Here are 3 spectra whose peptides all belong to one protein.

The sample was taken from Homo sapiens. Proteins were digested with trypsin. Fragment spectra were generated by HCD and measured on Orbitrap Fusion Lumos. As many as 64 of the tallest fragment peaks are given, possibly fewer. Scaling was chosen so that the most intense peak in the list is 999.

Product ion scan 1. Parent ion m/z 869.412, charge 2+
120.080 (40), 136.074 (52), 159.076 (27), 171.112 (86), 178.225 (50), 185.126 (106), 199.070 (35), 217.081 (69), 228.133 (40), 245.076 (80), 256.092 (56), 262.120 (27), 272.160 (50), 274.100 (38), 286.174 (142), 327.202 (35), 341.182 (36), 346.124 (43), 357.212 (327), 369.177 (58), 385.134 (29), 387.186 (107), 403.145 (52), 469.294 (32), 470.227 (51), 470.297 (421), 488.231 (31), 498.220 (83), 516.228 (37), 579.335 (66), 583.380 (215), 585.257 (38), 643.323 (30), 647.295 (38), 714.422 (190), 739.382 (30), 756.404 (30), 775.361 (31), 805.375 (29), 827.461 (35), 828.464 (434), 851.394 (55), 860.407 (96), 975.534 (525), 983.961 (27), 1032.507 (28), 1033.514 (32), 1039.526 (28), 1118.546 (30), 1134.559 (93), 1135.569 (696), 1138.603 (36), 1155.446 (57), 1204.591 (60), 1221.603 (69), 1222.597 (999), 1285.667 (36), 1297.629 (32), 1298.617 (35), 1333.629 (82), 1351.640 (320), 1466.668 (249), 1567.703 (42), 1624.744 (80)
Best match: LGTDESC[+57.0215]FNMILATR[+10.0083] [99%]
Peaks accounted for:
| m/z | ion |
|---|---|
| 120.080 | imm(F) |
| 159.076 | GT internal |
| 171.112 | b2 |
| 185.126 | y1 |
| 199.070 | TD-H2O internal |
| 217.081 | TD internal |
| 245.076 | DE internal |
| 262.120 | FN internal |
| 272.160 | b3 |
| 286.174 | y2 |
| 346.124 | TDE internal |
| 357.212 | y3 |
| 369.177 | b4-H2O |
| 387.186 | b4 |
| 403.145 | GTDE internal |
| 470.297 | y4 |
| 498.220 | b5-H2O |
| 516.228 | b5 |
| 583.380 | y5 |
| 585.257 | b6-H2O |
| 714.422 | y6 |
| 775.361 | y13-H2O^2 |
| 828.464 | y7 |
| 860.407 | parent-H2O^2 |
| 975.534 | y8 |
| 1118.546 | y9-NH3 |
| 1135.569 | y9 |
| 1155.446 | b10 |
| 1204.591 | y10-H2O |
| 1222.597 | y10 |
| 1333.629 | y11-H2O |
| 1351.640 | y11 |
| 1466.668 | y12 |
| 1567.703 | y13 |
| 1624.744 | y14 |

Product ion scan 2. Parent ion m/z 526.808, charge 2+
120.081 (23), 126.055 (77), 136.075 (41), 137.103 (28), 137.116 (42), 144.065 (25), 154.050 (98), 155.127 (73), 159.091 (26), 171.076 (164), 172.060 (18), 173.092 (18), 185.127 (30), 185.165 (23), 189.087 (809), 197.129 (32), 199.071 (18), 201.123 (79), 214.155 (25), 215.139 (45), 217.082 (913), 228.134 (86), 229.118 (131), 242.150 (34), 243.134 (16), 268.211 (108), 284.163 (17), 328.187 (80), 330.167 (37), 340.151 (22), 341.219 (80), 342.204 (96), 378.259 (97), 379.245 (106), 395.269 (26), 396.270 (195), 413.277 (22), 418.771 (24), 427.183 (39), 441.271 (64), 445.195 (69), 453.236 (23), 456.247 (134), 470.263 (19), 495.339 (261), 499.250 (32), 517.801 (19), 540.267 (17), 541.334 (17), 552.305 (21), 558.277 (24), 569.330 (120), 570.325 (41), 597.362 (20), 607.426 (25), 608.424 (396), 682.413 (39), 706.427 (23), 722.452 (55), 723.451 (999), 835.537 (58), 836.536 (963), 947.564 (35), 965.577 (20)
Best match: SEIDLVQIK[+8.0142] [99%]
Peaks accounted for:
| m/z | ion |
|---|---|
| 137.116 | y1-H2O |
| 155.127 | y1 |
| 189.087 | a2 |
| 199.071 | b2-H2O |
| 201.123 | ID-CO internal |
| 214.155 | QI-CO internal |
| 215.139 | EI-CO internal |
| 217.082 | b2 |
| 228.134 | VQ internal |
| 229.118 | ID internal |
| 242.150 | QI internal |
| 243.134 | EI internal |
| 268.211 | y2 |
| 328.187 | DLV internal |
| 330.167 | b3 |
| 341.219 | LVQ internal |
| 342.204 | IDL internal |
| 378.259 | y3-H2O |
| 379.245 | y3-NH3 |
| 396.270 | y3 |
| 418.771 | y7^2 |
| 427.183 | b4-H2O |
| 441.271 | IDLV internal |
| 445.195 | b4 |
| 456.247 | DLVQ internal |
| 495.339 | y4 |
| 517.801 | parent-H2O^2 |
| 540.267 | b5-H2O |
| 558.277 | b5 |
| 608.424 | y5 |
| 706.427 | y6-NH3 |
| 723.451 | y6 |
| 836.536 | y7 |
| 947.564 | y8-H2O |
| 965.577 | y8 |

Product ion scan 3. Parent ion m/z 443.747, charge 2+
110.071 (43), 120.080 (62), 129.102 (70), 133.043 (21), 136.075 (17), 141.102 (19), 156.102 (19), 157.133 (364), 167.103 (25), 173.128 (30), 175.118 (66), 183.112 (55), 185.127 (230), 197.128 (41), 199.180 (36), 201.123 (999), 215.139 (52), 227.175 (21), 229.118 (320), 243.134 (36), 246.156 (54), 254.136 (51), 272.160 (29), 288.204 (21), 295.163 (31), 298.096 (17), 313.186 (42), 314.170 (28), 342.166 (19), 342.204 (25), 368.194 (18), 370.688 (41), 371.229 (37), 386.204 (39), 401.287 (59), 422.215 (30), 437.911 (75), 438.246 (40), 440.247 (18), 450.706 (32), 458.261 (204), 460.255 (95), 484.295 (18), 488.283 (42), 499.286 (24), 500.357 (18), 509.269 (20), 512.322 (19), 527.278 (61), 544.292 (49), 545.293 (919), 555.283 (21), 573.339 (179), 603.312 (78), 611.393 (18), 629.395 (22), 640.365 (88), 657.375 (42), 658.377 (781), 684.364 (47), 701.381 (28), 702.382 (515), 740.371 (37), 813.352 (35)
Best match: DLLSSVSR[+10.0083] [99%]
Peaks accounted for:
| m/z | ion |
|---|---|
| 185.127 | y1 |
| 199.180 | LL-CO internal |
| 201.123 | a2 |
| 227.175 | LL internal |
| 229.118 | b2 |
| 272.160 | y2 |
| 342.204 | b3 |
| 371.229 | y3 |
| 440.247 | y4-H2O |
| 458.261 | y4 |
| 527.278 | y5-H2O |
| 545.293 | y5 |
| 640.365 | y6-H2O |
| 658.377 | y6 |
| 684.364 | b7-H2O |

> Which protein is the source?
Annexin A7 (ANXA7, P20073).

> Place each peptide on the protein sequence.
LGTDESCFNMILATR (357-371), DLLSSVSR (390-397), SEIDLVQIK (447-455).

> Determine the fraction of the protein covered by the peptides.
The sequence coverage is 32 of 488 residues, equal to 7%.